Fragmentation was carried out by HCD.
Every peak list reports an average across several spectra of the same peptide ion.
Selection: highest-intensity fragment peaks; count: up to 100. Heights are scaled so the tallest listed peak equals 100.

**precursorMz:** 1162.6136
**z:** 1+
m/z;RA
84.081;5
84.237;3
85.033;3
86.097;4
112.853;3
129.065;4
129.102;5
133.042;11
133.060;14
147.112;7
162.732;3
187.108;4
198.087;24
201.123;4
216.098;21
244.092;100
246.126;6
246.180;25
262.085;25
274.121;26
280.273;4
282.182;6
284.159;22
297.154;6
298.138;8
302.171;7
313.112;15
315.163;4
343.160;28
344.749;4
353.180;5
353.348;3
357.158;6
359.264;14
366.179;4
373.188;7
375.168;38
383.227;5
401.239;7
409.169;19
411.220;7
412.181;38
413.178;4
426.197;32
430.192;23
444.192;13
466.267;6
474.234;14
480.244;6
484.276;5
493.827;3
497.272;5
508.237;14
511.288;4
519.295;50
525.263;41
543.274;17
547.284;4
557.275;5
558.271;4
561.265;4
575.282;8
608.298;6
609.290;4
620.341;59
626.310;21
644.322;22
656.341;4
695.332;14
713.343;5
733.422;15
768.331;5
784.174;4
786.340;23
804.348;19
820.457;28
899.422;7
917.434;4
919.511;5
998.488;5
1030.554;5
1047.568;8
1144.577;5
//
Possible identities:
1. N[Deamidated]QVSLTC[Carbamidomethyl]LVK (0.90)
2. NQ[Deamidated]VSLTC[Carbamidomethyl]LVK (0.10)
Positional isomers that this scan does not fully resolve.
Elemental formula: C49H87N13O17S | Calculated mass: 1161.6064 Da | Intensity explained: 68% | Cleavages seen: 8 of 9 | Order not fixed by the main ion series: N1-Q2
Annotated peaks under the best match:
84.081: immonium K-NH3
86.097: immonium L/I
129.102: y1-H2O
133.042: immonium C(cam)
147.112: y1
187.108: internal VS
201.123: internal SL
216.098: a2
244.092: b2
246.126: internal C[Carbamidomethyl]L-CO
246.180: y2
262.085: internal TC[Carbamidomethyl]
274.121: internal C[Carbamidomethyl]L
284.159: internal SLT-H2O
302.171: internal SLT
315.163: a3
343.160: b3
357.158: internal LTC[Carbamidomethyl]-H2O
359.264: y3
373.188: internal C[Carbamidomethyl]LV
375.168: internal LTC[Carbamidomethyl]
401.239: internal VSLT
430.192: b4
474.234: internal TC[Carbamidomethyl]LV
519.295: y4
525.263: b5-H2O
543.274: b5
620.341: y5
626.310: b6-H2O
644.322: b6
733.422: y6
786.340: b7-H2O
804.348: b7
820.457: y7
899.422: b8-H2O
917.434: b8
998.488: b9-H2O
1030.554: y9-NH3